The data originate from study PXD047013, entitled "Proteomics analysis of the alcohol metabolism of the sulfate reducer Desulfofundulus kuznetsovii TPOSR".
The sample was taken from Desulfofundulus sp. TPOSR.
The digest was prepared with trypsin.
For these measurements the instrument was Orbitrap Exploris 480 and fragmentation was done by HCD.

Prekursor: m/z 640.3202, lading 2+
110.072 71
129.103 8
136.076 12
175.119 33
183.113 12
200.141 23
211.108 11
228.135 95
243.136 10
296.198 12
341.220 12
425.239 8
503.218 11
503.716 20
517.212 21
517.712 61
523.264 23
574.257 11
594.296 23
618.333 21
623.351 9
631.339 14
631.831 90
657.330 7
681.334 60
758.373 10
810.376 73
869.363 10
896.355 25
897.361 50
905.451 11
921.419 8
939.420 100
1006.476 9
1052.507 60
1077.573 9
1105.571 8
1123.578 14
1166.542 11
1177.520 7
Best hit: LNIEESAGYQR
Estimated confidence: 99%
PTMs: none | Molecular formula: C54H86N16O20 | Backbone bonds with an ion: 8 of 10 | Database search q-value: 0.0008 | Neutral mass: 1278.626 Da | Peptide ends: one end was not made by the enzyme | Stretches of unproven order: G8-Q10
Identified fragments: 175.119 -> y1, 523.264 -> y4, 594.296 -> y5, 681.334 -> y6, 810.376 -> y7, 939.420 -> y8, 1052.507 -> y9, 1166.542 -> y10, 228.135 -> b2, 341.220 -> b3, 211.108 -> b2-NH3, 200.141 -> a2, 243.136 -> int(IE), 136.076 -> imm(Y)